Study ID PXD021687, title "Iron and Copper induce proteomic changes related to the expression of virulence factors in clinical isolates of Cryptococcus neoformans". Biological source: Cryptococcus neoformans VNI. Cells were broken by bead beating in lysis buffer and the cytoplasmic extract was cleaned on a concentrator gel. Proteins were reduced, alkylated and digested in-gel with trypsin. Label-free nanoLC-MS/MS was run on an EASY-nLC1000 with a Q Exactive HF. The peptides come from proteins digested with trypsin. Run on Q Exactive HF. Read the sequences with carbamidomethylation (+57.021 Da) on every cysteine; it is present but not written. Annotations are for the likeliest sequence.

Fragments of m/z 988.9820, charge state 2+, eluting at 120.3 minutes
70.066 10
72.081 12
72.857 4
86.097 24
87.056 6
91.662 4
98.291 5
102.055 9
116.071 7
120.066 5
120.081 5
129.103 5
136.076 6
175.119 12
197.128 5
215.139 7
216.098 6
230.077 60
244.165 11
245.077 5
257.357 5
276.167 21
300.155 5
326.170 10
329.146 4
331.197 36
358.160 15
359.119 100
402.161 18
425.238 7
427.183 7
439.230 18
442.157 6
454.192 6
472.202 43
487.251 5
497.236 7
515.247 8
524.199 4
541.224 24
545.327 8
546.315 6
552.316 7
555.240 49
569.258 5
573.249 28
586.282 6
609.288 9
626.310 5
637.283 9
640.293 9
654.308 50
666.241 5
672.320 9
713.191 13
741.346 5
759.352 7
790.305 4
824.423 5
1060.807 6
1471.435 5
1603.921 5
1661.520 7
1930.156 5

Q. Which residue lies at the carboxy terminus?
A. R, arginine.

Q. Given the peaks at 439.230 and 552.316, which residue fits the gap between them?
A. That is a gap of 113.086, so it matches leucine or isoleucine (L/I) (residue mass 113.084).

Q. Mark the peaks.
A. [(70.066, "P immonium"), (72.081, "V immonium"), (86.097, "L/I immonium"), (87.056, "a1"), (102.055, "E immonium"), (120.081, "F immonium"), (136.076, "Y immonium"), (175.119, "y1"), (197.128, "LT-H2O internal"), (215.139, "LT internal"), (230.077, "b2"), (245.077, "DE internal"), (276.167, "y2"), (358.160, "DEL internal"), (359.119, "b3"), (439.230, "y3"), (454.192, "b4-H2O"), (472.202, "b4"), (552.316, "y4"), (555.240, "b5-H2O"), (573.249, "b5"), (654.308, "b6-H2O"), (672.320, "b6"), (741.346, "b7-H2O"), (759.352, "b7")]

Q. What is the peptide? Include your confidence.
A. NDELTVSPFTSSFLYTR, probability 0.99

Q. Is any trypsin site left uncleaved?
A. No missed cleavages.

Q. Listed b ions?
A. b2, b3, b4, b5, b6 and b7.

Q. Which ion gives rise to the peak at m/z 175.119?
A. The identity of the m/z 175.119 peak is y1: the last residue (R), charge 1+.

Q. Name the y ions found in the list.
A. y1, y2, y3 and y4.